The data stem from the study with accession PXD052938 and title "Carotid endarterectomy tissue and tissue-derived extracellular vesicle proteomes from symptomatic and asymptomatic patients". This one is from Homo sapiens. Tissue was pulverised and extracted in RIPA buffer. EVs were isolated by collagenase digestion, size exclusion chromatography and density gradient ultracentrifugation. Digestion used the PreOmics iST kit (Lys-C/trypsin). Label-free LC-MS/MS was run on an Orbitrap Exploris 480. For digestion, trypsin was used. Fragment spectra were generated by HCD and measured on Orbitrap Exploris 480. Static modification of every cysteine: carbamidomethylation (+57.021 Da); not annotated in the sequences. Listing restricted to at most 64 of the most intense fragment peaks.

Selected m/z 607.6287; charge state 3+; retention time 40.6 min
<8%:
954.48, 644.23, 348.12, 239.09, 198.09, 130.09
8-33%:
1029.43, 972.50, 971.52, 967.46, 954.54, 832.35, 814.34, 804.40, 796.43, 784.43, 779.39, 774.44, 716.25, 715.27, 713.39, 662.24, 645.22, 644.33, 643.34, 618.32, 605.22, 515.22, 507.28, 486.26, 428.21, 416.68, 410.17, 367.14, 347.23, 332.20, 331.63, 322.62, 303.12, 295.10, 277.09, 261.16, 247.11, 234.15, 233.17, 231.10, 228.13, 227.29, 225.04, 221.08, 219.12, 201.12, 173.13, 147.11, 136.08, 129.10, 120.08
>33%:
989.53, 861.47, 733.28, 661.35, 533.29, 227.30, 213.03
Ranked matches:
1. QAEM(+15.99)EGAVQSIQGELSK - 99%
Calculated monoisotopic mass: 1819.8622 Da | Mass error: +1.1 ppm | Explained intensity: 53% | Backbone bonds with an ion: 11 of 16 | Source protein: Caveolae-associated protein 1 (CAVIN1, Q6NZI2) | Position in protein: 79-95 | Precursor neutral mass: 1819.864 Da
Ion assignments: 129.10: y1-H2O | 130.09: y1-NH3 | 147.11: y1 | 173.13: SI-CO internal | 201.12: SI internal | 228.13: VQ internal | 234.15: y2 | 277.09: EM(+15.99) internal | 347.23: y3 | 348.12: AEM(+15.99) internal | 428.21: IQGE internal | 486.26: y9-H2O++ | 533.29: y5 | 605.22: b5 | 643.34: y6-H2O | 644.23: b6-H2O | 644.33: y6-NH3 | 645.22: b6-NH3 | 661.35: y6 | 662.24: b6 | 715.27: b7-H2O | 716.25: b7-NH3 | 733.28: b7 | 774.44: y7 | 814.34: b8-H2O | 832.35: b8 | 861.47: y8 | 971.52: y9-H2O | 972.50: y9-NH3 | 989.53: y9 | 1029.43: b10-H2O